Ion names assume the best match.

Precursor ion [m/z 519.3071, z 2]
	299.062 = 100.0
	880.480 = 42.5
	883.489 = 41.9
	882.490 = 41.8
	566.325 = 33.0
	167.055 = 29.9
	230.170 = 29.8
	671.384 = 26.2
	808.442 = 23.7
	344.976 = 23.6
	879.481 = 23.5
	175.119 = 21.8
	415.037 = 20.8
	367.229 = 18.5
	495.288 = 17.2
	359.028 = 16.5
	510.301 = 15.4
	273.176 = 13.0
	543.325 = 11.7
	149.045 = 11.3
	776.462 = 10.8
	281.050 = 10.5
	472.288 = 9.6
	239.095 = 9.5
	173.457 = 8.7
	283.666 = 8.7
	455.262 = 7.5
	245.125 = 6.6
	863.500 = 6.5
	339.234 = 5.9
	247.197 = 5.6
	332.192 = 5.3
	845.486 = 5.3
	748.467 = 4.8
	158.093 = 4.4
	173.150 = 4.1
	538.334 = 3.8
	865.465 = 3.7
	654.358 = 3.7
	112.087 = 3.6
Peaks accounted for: 112.087 = imm(R-17); 158.093 = y1-17; 175.119 = y1; 230.170 = intact tag; 245.125 = y2-17; 332.192 = b4^2+; 339.234 = a1; 367.229 = b1; 455.262 = y4-17; 472.288 = y4; 495.288 = b2; 510.301 = p-18^2+; 538.334 = a3; 543.325 = y5; 566.325 = b3; 654.358 = y6-17; 671.384 = y6; 748.467 = a5; 776.462 = b5; 845.486 = b6-18; 863.500 = b6
Putative IDs: {"(tmt)-HQAPLSR": "very high, 99%"}
PTMs: a TMT 6/10/11-plex tag on the N-terminus | Chemical formula: C42[13C]4H77N14[15N]O12 | Matched intensity: 36% | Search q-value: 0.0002 | From protein: Protein SPMIP7 (SPMIP7, A4D263) | Location: 411-417 | Stretches of unproven order: none

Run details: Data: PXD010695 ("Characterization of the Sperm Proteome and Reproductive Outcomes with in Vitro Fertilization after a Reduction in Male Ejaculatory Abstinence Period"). The sample was sourced from Homo sapiens. Experimental condition: material: sperm from semen; clinical group: normal. The protein sample was treated with trypsin for digestion. The instrument in this experiment was Orbitrap Fusion; ions were fragmented by HCD.